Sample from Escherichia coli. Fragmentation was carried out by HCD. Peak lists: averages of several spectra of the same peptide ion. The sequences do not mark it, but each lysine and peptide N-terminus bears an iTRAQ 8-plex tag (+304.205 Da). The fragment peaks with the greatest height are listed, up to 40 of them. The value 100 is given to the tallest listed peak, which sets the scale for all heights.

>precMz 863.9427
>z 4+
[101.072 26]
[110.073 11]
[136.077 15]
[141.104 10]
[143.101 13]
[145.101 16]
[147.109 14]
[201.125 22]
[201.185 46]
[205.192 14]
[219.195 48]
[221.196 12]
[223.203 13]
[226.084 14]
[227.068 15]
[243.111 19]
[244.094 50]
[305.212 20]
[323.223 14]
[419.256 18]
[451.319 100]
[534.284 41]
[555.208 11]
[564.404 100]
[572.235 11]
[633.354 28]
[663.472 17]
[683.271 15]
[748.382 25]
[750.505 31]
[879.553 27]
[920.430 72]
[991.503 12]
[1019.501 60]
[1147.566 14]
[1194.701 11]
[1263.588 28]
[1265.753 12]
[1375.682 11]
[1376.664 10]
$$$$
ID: NDVDDGVQDIQNDVN(deam)QLADSLESVLK, 50%; alternatively NDVDDGVQDIQN(deam)DVNQLADSLESVLK, 45%
Positional isomers that this scan does not fully resolve.
Source protein: Uncharacterized protein YgaM (ygaM, P0ADQ7)
Labelled peaks under the best match: 451.32 (y1), 564.40 (y2), 663.47 (y3), 750.51 (y4), 879.55 (y5), 1194.70 (y8), 1265.75 (y9), 419.26 (b1), 534.28 (b2), 633.35 (b3), 748.38 (b4), 920.43 (b6), 1019.50 (b7), 1147.57 (b8), 1375.68 (b10), 991.50 (a7), 201.13 (int. SL), 243.11 (int. QN), 244.09 (int. QD), 101.07 (imm Q), 305.21 (cleaved tag), 1376.66 (b10 iso1)